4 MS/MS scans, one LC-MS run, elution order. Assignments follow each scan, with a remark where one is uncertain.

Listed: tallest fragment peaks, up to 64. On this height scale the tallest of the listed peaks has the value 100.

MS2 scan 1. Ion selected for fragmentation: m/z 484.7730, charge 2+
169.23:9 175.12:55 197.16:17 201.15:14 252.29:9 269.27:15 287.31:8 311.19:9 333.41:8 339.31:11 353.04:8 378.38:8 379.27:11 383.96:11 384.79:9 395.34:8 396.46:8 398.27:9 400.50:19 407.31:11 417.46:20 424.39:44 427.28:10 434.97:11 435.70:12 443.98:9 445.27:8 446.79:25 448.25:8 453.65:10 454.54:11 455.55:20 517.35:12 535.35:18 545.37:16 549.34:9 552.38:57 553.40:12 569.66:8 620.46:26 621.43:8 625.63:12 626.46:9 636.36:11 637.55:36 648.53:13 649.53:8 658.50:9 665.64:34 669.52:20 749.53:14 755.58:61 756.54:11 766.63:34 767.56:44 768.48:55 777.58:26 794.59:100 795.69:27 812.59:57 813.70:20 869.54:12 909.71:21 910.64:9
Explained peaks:
mz,ion
794.59,b7
755.58,y6
812.59,y7
552.38,b5
175.12,y1
424.39,b4
665.64,b6
795.69,b7 isotope
777.58,b7-NH3
813.70,y7 isotope
417.46,y3
197.16,b2-NH3
545.37,y4
648.53,b6-NH3
553.40,b5 isotope
756.54,y6 isotope
311.19,b3
658.50,y5
378.38,y6^2
287.31,y2-NH3
333.41,b6^2
Ranked matches: {"RGPLQLER": 0.99}
Modifications: none
Calculated mass: 967.5563 Da
Precursor mass error: -25.6 ppm
From protein: Leucine-rich alpha-2-glycoprotein (LRG1, P02750)
Neutral mass: 967.531 Da

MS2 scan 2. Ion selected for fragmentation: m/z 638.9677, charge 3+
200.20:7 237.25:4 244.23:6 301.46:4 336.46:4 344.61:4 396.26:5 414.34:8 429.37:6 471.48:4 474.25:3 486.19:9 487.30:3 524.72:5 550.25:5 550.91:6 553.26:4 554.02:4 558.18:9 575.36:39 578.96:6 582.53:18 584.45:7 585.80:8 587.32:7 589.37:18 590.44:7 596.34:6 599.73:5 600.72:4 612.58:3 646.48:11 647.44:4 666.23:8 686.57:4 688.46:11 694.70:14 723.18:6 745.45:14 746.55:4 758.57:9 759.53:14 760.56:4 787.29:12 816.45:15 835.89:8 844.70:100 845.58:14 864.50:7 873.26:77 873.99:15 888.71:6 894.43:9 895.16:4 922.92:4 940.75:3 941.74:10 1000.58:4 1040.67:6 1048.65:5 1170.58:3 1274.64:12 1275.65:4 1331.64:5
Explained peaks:
mz,ion
844.70,y14^2
873.26,y15^2
582.53,y15^3
589.37,y5
759.53,y7
787.29,y13^2
688.46,y6
558.18,b15^3
200.20,a3
590.44,y5 isotope
584.45,b6
888.71,y8
429.37,y4
244.23,y2
723.18,y12^2
578.96,b10^2
1331.64,y11
524.72,y9^2
1048.65,y9
760.56,y7 isotope
471.48,b5
Ranked matches: {"AVGDKLPE[+57.0215]C[+57.0215]EAVC[+57.0215]GKPK": 0.40, "AVGDKLPEC[+57.0215]EAVC[+57.0215]GK[+57.0215]PK": 0.25, "other": 0.35}
Neutral mass: 1913.881 Da

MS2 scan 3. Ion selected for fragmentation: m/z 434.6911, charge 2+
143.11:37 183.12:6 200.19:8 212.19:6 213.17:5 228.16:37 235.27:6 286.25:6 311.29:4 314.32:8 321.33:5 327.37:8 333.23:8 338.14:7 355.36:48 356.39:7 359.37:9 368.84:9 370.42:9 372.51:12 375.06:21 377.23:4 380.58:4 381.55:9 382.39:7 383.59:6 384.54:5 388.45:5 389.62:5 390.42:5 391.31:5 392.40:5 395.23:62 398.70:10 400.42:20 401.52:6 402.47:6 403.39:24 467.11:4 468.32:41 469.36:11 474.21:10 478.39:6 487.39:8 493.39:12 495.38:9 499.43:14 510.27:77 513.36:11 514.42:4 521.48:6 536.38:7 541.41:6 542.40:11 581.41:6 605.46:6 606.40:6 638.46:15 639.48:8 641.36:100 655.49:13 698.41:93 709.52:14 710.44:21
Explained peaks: no ion series assigned
Ranked matches: unidentified
Neutral mass: 867.368 Da

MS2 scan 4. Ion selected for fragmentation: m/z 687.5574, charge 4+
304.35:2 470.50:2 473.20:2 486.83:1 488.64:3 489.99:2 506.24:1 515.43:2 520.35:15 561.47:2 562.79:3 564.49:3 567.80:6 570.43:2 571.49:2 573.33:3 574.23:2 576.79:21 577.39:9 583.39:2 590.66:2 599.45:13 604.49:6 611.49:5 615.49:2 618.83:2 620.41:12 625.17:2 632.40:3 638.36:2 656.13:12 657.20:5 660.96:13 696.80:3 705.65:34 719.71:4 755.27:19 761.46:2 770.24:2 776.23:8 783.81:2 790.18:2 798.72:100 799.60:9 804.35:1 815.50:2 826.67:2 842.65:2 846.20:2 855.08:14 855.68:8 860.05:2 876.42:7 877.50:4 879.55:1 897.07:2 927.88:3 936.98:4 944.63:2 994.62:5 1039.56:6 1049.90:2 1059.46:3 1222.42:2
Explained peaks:
mz,ion
705.65,b13^2
876.42,y8
604.49,y11^2
877.50,y8 isotope
Ranked matches: {"DQEDSDGHLSVNLEYAPTEGTLDIK at M+1": 0.40, "DNQEVAPNDEAVVTLLC[+57.0215]EWAVSC[+57.0215]K": 0.30, "other": 0.30}
Neutral mass: 2746.200 Da (M+1 peak)

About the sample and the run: In terms of species, the sample is from Homo sapiens. Recorded for this sample: material: cerebrospinal fluid; clinical group: pneumococcal meningitis; time: hospital admission, before antibiotics. Digestion was done with trypsin. Instrument: LTQ Orbitrap (fragmentation by CID). Expect fragment mass errors of up to 0.5 m/z.